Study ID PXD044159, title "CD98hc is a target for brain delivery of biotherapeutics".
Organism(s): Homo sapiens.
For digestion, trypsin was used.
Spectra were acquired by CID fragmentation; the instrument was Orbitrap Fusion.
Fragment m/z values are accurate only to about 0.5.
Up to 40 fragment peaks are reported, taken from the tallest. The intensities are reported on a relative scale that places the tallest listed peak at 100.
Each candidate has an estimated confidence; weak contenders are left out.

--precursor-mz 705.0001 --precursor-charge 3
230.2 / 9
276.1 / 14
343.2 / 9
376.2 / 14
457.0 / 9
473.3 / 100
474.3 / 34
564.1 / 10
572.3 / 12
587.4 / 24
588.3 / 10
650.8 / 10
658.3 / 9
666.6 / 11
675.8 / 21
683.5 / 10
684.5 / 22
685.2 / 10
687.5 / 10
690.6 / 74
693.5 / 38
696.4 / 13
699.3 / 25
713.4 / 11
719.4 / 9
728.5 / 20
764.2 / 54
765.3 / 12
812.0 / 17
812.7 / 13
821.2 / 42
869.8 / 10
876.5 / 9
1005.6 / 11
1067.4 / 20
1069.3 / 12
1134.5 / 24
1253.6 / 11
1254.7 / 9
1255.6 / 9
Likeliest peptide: C(cam)DQC(cam)SLGTFSLDAANPK(tmt)
How sure: 99%
Mods: carbamidomethylation on C1, carbamidomethylation on C4 and a TMT 6/10/11-plex tag on K17; Calculated monoisotopic mass: 2111.9819 Da; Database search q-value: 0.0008; From protein: Laminin subunit alpha-5 (LAMA5, O15230); Position in protein: 1607-1623; Species: Homo sapiens; Order not shown by the fragments: C1-D2, Q3-C4, S5-L6, T8-F9, S10-A13
Peak annotations: 376.2 -> y1 +K(tmt), 473.3 -> y2 +P, 587.4 -> y3 +N, 658.3 -> y4 +A, 675.8 -> y11 2+, 276.1 -> b2 +C(cam)D, 564.1 -> b4 +QC(cam), 764.2 -> b6 +SL, 821.2 -> b7 +G, 1069.3 -> b9 +TF, 728.5 -> b13 2+, 869.8 -> b16 2+ +ANP, 719.4 -> b13-H2O 2+, 474.3 -> y2 13C, 588.3 -> y3 13C, 765.3 -> b6 13C